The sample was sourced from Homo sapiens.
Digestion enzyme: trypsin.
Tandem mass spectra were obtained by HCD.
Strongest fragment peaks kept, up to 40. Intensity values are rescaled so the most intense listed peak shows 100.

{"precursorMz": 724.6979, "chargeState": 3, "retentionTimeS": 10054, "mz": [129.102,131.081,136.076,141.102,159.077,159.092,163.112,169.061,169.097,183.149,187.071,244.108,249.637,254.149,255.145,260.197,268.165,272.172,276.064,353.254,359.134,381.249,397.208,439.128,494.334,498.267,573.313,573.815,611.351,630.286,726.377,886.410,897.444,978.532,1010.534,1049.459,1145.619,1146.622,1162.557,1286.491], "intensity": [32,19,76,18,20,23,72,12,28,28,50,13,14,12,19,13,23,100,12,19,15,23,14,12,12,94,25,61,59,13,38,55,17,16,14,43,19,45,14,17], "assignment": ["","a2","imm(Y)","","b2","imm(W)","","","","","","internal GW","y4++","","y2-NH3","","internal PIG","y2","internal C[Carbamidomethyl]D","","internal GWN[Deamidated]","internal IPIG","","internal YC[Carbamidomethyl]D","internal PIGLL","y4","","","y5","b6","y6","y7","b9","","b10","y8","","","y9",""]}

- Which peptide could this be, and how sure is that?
  SAGWN[Deamidated]IPIGLLYC[Carbamidomethyl]DLPEPR
Chance of being right: 99%
Also possible: none close